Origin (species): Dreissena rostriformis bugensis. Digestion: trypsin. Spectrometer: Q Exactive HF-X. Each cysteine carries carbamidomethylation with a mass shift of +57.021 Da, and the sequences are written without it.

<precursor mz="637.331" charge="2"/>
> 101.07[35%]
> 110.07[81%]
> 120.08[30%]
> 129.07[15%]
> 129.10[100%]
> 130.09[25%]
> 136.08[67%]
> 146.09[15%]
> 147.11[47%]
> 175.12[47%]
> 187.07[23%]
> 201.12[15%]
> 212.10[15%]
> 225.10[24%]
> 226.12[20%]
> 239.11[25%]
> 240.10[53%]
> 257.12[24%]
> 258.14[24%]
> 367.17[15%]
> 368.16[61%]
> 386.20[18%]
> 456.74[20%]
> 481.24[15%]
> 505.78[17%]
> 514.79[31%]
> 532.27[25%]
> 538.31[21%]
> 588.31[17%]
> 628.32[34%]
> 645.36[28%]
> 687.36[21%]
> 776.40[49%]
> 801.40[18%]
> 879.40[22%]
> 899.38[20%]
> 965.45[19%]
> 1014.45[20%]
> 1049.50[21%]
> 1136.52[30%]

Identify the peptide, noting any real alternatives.
1) QQQIMLEQQK (confidence 99%)

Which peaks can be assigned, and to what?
[(101.07, "a1"), (129.10, "y1-H2O"), (130.09, "y1-NH3"), (147.11, "y1"), (239.11, "b2-H2O"), (240.10, "b2-NH3"), (257.12, "b2"), (258.14, "y2-NH3"), (367.17, "b3-H2O"), (368.16, "b3-NH3"), (386.20, "y3-NH3"), (481.24, "b4-NH3"), (532.27, "y4"), (628.32, "precursor-H2O^2"), (645.36, "y5"), (776.40, "y6")]

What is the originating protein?
SAP domain-containing protein (DPMN_095967, A0A9D4L8W3, Dreissena polymorpha), residues 407 to 416.

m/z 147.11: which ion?
m/z 147.11: y1, the last residue (K), charge 1+.

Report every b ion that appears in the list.
b2.